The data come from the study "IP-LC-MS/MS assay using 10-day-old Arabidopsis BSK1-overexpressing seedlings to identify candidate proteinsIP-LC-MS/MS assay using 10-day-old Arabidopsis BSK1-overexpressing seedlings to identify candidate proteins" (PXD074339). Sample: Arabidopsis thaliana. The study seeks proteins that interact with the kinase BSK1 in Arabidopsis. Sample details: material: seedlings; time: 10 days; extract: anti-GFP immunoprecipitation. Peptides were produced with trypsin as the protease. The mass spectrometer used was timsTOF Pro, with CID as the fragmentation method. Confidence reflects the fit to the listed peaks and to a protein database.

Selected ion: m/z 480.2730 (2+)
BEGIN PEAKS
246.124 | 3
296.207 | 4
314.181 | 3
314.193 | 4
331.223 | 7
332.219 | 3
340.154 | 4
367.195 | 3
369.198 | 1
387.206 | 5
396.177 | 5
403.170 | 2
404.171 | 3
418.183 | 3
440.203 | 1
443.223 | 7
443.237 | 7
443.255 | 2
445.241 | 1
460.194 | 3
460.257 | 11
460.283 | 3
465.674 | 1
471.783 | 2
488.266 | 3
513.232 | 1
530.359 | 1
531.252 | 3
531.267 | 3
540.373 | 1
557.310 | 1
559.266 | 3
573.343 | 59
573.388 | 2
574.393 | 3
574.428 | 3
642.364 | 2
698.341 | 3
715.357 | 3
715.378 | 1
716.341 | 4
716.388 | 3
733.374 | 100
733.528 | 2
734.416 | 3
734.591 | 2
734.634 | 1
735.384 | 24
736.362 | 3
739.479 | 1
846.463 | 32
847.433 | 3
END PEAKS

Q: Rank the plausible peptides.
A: LLC[+57.0215]LEGVR (confidence 98%)

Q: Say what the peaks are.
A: 733.374: y6; 573.343: y5; 846.463: y7; 460.257: y4; 443.223: y4-NH3; 387.206: b3; 716.341: y6-NH3; 367.195: y6++; 715.357: y6-H2O; 314.181: y3-NH3; 460.194: int C[+57.0215]LEG; 403.170: int C[+57.0215]LE; 369.198: b3-H2O

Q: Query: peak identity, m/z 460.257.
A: You are looking at y4 at m/z 460.257, which corresponds to the last 4 residues (EGVR), charge 1+.

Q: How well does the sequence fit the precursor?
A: That is an error of +4.6 ppm, since the calculated m/z is 480.2708.